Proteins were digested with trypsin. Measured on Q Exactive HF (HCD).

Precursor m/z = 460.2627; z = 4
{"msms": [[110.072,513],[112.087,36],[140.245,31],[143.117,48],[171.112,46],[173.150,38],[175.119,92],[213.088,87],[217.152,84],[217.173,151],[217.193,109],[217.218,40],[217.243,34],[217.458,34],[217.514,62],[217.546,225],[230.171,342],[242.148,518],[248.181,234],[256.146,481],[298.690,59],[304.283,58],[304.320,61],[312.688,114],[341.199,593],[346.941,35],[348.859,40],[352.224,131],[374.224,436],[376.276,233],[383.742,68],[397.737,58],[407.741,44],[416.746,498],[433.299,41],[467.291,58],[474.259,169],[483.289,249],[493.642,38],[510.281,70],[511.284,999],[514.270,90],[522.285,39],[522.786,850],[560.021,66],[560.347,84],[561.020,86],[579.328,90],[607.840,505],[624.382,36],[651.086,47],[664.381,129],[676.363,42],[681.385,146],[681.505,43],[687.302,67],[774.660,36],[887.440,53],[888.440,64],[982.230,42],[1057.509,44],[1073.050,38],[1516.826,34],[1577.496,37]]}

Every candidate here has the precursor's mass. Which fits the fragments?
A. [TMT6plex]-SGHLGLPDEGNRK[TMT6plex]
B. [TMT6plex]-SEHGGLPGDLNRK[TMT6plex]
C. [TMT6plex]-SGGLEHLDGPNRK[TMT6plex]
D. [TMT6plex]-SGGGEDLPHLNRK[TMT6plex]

Candidate A: [TMT6plex]-SGHLGLPDEGNRK[TMT6plex]. Ion types: b and y; matched: 16 for A, 1 for B, 2 for C and 2 for D.

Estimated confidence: 0.99
Fragment annotation: 376.276 -> y1, 352.224 -> y4++, 416.746 -> y5++, 474.259 -> y6++, 522.786 -> y7++, 348.859 -> y7+++, 579.328 -> y8++, 607.840 -> y9++, 664.381 -> y10++, 374.224 -> b2, 511.284 -> b3, 256.146 -> b3++, 312.688 -> b4++, 681.385 -> b5, 341.199 -> b5++, 397.737 -> b6++, 407.741 -> y5-H2O++, 514.270 -> y7-NH3++, 483.289 -> a3, 143.117 -> internal LG-CO, 171.112 -> internal LG, 213.088 -> internal PD, 110.072 -> imm. H, 112.087 -> imm. R-NH3, 230.171 -> tag ion